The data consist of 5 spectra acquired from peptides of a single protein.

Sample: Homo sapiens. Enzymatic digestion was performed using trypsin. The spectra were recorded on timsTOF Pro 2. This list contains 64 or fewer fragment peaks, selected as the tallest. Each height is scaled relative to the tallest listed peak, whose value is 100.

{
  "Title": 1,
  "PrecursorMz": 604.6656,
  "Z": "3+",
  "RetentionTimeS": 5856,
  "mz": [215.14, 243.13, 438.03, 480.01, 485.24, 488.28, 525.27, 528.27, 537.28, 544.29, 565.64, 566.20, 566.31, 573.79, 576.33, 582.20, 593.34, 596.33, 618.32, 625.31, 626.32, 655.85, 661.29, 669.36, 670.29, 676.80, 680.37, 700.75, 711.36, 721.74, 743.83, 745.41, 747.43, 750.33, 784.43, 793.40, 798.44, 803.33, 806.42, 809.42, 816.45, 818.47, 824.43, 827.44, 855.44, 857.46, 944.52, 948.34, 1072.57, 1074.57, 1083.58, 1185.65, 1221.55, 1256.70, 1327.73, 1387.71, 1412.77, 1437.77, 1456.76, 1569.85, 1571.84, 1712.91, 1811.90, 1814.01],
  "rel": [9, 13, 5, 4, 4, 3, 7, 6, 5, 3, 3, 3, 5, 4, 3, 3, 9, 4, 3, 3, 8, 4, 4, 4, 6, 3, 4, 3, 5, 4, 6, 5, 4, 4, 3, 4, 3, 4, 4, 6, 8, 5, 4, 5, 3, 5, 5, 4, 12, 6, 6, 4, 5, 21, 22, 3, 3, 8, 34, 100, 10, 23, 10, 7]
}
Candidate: VE[Methyl]LEAALQQAKEELAR (0.85)
Ion assignments: 488.28 is y4; 745.41 is y6; 816.45 is y7; 944.52 is y8; 1072.57 is y9; 1185.65 is y10; 593.34 is y10^2; 1256.70 is y11; 1327.73 is y12; 1456.76 is y13; 1569.85 is y14; 1712.91 is y15; 243.13 is b2; 798.44 is y7-18; 528.27 is y9-17^2; 655.85 is y12-17^2; 215.14 is a2

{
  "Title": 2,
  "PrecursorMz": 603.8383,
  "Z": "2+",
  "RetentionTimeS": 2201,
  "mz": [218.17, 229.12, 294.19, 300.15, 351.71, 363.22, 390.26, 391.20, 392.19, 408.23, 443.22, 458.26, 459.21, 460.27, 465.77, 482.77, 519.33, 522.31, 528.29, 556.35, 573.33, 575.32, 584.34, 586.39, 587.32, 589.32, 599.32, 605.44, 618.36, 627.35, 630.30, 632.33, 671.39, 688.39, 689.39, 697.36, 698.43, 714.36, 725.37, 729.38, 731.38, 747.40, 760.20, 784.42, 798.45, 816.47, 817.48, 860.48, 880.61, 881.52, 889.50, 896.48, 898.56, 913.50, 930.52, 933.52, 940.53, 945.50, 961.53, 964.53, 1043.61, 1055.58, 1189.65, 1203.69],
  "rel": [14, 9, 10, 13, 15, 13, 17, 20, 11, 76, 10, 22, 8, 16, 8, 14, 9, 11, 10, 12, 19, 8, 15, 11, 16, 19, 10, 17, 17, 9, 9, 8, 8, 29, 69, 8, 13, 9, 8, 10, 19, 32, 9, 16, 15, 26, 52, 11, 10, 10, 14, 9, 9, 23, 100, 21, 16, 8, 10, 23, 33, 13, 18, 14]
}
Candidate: YLNKVELEAK (0.99)
Ion assignments: 460.27 is y4; 589.32 is y5; 688.39 is y6; 816.47 is y7; 930.52 is y8; 465.77 is y8^2; 1043.61 is y9; 522.31 is y9^2; 391.20 is b3; 618.36 is b5; 747.40 is b6; 860.48 is b7; 913.50 is y8-17; 729.38 is b6-18

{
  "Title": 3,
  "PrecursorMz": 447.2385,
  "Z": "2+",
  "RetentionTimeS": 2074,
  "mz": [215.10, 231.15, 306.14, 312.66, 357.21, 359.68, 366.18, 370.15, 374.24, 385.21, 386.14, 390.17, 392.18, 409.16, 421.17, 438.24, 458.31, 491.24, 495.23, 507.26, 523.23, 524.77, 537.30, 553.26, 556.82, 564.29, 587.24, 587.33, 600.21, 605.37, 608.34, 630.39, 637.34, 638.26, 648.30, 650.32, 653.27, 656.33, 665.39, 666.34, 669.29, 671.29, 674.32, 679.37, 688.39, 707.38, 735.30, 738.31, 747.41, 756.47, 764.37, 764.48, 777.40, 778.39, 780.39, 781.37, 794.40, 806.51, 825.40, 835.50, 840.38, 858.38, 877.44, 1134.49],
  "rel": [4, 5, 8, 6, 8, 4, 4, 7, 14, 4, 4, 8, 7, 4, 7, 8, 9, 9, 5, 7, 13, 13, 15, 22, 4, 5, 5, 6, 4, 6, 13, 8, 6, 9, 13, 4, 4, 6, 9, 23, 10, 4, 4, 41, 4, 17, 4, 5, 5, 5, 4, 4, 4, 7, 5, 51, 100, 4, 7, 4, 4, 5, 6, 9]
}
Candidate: VDAAYLNK (0.99)
Ion assignments: 374.24 is y3; 537.30 is y4; 608.34 is y5; 679.37 is y6; 794.40 is y7; 215.10 is b2; 357.21 is y3-17; 438.24 is precursor-18^2; 306.14 is int. AAY; 421.17 is int. DAAY

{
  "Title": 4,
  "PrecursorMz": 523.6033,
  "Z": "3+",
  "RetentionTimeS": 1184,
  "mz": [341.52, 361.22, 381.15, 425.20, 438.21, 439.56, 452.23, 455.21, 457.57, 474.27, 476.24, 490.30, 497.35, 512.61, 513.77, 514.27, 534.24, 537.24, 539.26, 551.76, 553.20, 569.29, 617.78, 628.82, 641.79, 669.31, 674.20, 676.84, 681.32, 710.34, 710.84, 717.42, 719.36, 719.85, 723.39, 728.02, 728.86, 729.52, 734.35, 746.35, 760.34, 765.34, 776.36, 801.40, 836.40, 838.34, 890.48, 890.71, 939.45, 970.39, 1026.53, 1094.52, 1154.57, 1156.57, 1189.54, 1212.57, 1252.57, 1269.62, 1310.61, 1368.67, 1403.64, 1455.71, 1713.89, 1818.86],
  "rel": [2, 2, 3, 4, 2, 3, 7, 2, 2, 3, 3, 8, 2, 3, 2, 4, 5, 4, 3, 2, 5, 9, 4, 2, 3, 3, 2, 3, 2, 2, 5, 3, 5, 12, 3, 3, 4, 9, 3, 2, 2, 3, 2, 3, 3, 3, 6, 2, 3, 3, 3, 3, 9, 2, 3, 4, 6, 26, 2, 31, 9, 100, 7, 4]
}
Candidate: ISVDQHGDNLKNTK (0.98)
Ion assignments: 490.30 is y4; 717.42 is y6; 1026.53 is y9; 513.77 is y9^2; 1154.57 is y10; 1269.62 is y11; 1368.67 is y12; 1455.71 is y13; 569.29 is y10-17^2; 1252.57 is y11-17; 719.36 is y13-18^2; 719.85 is y13-17^2; 381.15 is int. DQH

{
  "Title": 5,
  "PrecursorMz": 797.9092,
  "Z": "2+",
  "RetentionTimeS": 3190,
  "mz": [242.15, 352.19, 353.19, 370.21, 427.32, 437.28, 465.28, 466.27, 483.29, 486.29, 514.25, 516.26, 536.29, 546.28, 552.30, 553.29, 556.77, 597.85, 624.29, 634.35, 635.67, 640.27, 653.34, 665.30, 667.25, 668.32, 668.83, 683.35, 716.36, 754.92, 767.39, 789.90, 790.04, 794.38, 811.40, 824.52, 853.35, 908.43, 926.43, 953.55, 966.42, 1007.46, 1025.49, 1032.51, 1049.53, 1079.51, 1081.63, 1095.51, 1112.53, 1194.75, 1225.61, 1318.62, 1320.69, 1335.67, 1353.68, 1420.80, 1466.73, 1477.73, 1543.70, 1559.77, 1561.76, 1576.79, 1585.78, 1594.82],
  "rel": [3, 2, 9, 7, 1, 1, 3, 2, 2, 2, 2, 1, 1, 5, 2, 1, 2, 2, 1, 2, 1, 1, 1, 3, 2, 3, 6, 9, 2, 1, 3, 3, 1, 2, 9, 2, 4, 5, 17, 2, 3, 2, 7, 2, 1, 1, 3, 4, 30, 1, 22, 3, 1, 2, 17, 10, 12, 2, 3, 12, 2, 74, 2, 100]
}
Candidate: QLQISVDQHGDNLK (0.99)
Ion assignments: 546.28 is y5; 683.35 is y6; 811.40 is y7; 926.43 is y8; 1025.49 is y9; 1112.53 is y10; 556.77 is y10^2; 1225.61 is y11; 1353.68 is y12; 1466.73 is y13; 242.15 is b2; 370.21 is b3; 483.29 is b4; 1049.53 is b9; 668.32 is b12^2; 794.38 is y7-17; 908.43 is y8-18; 1007.46 is y9-18; 1095.51 is y10-17; 1335.67 is y12-18; 668.83 is y12-17^2; 352.19 is b3-18; 353.19 is b3-17; 465.28 is b4-18; 466.27 is b4-17; 552.30 is b5-18; 553.29 is b5-17; 767.39 is b7-17; 1032.51 is b9-17; 516.26 is b9-18^2; 1318.62 is b12-17; 716.36 is b13-17^2; 1594.82 is precursor

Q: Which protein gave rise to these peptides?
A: Keratin, type II cytoskeletal 4 (KRT4, P19013).

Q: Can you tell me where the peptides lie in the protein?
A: VDAAYLNK (248-255), YLNKVELEAK (252-261), QLQISVDQHGDNLK (336-349), ISVDQHGDNLKNTK (339-352), VELEAALQQAKEELAR (402-417).

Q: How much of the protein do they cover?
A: Coverage = 47/520 residues = 9%.